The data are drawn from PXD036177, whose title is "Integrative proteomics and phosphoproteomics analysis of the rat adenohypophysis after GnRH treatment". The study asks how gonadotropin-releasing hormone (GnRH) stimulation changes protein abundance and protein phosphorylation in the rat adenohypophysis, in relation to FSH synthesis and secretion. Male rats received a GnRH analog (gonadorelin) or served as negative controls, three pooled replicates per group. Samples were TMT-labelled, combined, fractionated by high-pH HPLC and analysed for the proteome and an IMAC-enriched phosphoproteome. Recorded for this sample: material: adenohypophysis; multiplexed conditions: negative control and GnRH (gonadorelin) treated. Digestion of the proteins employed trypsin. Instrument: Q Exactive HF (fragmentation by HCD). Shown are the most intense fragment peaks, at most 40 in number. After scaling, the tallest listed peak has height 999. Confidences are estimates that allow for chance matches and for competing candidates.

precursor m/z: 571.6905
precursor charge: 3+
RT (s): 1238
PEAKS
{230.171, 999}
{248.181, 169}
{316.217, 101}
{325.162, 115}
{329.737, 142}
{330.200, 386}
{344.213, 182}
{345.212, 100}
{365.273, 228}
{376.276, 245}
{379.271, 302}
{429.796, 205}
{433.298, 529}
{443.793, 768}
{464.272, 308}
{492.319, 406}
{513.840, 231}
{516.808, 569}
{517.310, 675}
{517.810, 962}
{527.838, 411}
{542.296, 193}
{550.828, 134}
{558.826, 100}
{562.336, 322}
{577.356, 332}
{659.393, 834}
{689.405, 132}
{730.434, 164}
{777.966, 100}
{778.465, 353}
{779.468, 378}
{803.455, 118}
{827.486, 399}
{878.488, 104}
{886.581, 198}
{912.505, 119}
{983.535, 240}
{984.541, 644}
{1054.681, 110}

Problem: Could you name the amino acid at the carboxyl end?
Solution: Lysine [K].

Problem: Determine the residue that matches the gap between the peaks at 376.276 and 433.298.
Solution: Taking the difference yields 57.022, in agreement with glycine (G), residue mass 57.021.

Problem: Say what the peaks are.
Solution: 376.276 y1 +K(tmt), 433.298 y2 +G, 562.336 y3 +E, 659.393 y4 +P, 330.200 y4^2, 730.434 y5 +A, 827.486 y6 +P, 329.737 b2^2 +(tmt)-K(tmt)A, 379.271 b3^2 +V, 886.581 b4 +E, 443.793 b4^2, 492.319 b5^2 +P, 527.838 b6^2 +A, 230.171 tag ion

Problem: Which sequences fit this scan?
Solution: (tmt)-K(tmt)AVEPAPEGK(tmt)
Reliability: 99%
Also possible: -

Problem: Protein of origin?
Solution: Basement membrane-specific heparan sulfate proteoglycan core protein (Lama1, D4A409), residues 1352 to 1361; it is shared, with other genes numbering 1.

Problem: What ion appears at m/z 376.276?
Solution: You are looking at y1 at m/z 376.276, which corresponds to the last residue (K), charge 1+.

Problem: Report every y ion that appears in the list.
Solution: y1, y2, y3, y4, y5 and y6.

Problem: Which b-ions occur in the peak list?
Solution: b2, b3, b4, b5 and b6.